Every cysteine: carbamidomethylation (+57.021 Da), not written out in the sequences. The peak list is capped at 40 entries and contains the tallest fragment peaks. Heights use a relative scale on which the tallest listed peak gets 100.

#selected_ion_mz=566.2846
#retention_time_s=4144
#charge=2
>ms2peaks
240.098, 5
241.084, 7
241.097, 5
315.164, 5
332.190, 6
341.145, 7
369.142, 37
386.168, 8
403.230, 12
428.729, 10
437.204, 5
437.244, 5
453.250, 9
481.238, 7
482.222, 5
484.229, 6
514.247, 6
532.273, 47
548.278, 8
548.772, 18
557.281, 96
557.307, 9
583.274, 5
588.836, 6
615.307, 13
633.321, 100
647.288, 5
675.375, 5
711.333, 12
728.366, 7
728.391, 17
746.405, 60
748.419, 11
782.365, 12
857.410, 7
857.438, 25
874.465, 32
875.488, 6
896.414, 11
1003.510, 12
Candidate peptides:
- QEQLTEANAK (99%)
Mods: none
Calculated monoisotopic mass: 1130.5568 Da
Explained intensity: 81%
Backbone bonds with an ion: 7 of 9
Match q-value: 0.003
Measured neutral mass: 1130.555 Da
Termini: one end was not made by the enzyme
Interpreted peaks:
332.19	y3
403.23	y4
532.27	y5
633.32	y6
746.41	y7
874.47	y8
1003.51	y9
386.17	b3
315.16	y3-NH3
615.31	y6-H2O
728.39	y7-H2O
857.44	y8-NH3
428.73	y8-H2O++
240.10	b2-H2O
241.08	b2-NH3
369.14	b3-NH3
481.24	b4-H2O
482.22	b4-NH3
583.27	b5-NH3
711.33	b6-H2O
782.37	b7-H2O
896.41	b8-H2O
557.28	p-H2O++

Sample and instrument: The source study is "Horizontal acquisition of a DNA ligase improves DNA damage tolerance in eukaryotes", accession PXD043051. The sample originates from Adineta vaga. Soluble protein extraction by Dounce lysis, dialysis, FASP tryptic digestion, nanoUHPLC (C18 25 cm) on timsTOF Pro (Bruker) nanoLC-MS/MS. Sample details: material: whole animal soluble protein extract. For digestion, trypsin was used. The data come from timsTOF Pro.